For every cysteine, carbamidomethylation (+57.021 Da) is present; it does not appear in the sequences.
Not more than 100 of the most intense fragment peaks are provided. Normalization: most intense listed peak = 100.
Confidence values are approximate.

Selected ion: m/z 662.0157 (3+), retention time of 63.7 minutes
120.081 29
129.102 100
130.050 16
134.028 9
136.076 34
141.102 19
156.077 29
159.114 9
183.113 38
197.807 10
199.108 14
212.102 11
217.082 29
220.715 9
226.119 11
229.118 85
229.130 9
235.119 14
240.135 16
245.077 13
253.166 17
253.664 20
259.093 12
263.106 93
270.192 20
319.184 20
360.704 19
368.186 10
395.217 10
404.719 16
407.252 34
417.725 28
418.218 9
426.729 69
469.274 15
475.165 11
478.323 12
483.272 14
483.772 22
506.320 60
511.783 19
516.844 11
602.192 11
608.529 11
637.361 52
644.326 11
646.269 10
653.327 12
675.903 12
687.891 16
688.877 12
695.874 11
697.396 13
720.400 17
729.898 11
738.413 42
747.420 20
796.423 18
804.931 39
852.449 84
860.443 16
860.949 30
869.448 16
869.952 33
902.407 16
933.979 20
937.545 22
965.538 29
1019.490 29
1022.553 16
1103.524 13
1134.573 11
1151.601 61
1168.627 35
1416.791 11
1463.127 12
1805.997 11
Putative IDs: {"LRHVMTNLGEKLTDEEV": "90%"}
Modifications: none | Theoretical neutral mass: 1983.0095 Da | Precursor mass error: +7.9 ppm | Bonds covered: 13 of 16 | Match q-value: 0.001 | Protein: Calmodulin isoform X1 (LOC113505800, A0A7E5WVW2) | Species: Trichoplusia ni
Peak identities:
229.118,y_2-H2O
852.449,b_7
426.729,b_7²⁺
1151.601,b_10
506.320,b_4
637.361,b_5
738.413,b_6
804.931,b_14²⁺
407.252,b_3
869.952,b_15²⁺ isotope
860.949,b_15-H2O²⁺ isotope
217.082,internal TD
1019.490,y_9
965.538,b_8
417.725,b_7-H2O²⁺
937.545,a_8
253.664,b_4²⁺
270.192,b_2
747.420,b_13²⁺
933.979,b_16²⁺
319.184,b_5²⁺
360.704,b_6-H2O²⁺
511.783,b_9²⁺
796.423,b_14-NH3²⁺
253.166,b_2-NH3
720.400,b_6-H2O
1022.553,b_9
869.448,b_15²⁺
860.443,b_15-H2O²⁺
687.891,b_12-H2O²⁺
483.272,b_8²⁺
245.077,internal DE
478.323,a_4
259.093,internal EE
1134.573,b_10-NH3
475.165,internal TDEE
418.218,b_7-NH3²⁺

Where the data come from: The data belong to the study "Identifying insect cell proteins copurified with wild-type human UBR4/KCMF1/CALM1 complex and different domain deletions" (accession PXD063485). Origin (species): Trichoplusia ni. Sample details: strain: High Five cells; material: purified recombinant human UBR4/KCMF1/CALM1 complex with copurified insect proteins; extract: HisTrap affinity and size-exclusion purification. The protease here was Asp-N. Mass spectrometer Orbitrap Exploris 480, fragmentation HCD.